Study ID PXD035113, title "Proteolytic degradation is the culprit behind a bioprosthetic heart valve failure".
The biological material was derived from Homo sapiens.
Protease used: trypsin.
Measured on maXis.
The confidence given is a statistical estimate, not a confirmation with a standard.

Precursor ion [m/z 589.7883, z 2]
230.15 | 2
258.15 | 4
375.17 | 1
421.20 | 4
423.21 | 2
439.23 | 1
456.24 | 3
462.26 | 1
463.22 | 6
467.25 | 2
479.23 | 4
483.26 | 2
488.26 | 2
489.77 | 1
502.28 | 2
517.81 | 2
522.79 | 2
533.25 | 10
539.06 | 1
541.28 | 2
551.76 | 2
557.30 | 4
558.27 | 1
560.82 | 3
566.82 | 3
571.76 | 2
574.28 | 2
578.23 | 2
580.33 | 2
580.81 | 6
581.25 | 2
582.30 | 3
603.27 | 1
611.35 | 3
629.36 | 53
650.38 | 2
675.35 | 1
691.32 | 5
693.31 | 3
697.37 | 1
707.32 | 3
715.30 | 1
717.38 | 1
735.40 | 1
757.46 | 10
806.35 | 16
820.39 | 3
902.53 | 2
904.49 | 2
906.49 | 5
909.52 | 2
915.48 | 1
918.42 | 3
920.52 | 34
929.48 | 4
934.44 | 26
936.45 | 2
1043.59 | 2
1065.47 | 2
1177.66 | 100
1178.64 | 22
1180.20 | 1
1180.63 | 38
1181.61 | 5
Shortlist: {"IMKDLDQC(cam)R": "confident, 99%"}
Molecular formula: C47H83N15O16S2; Theoretical neutral mass: 1177.5584 Da; Measured neutral mass: 1177.562 Da
Annotated peaks: 463.22 y_3; 578.23 y_4; 691.32 y_5; 806.35 y_6; 934.44 y_7; 1065.47 y_8; 533.25 y_8++; 488.26 b_4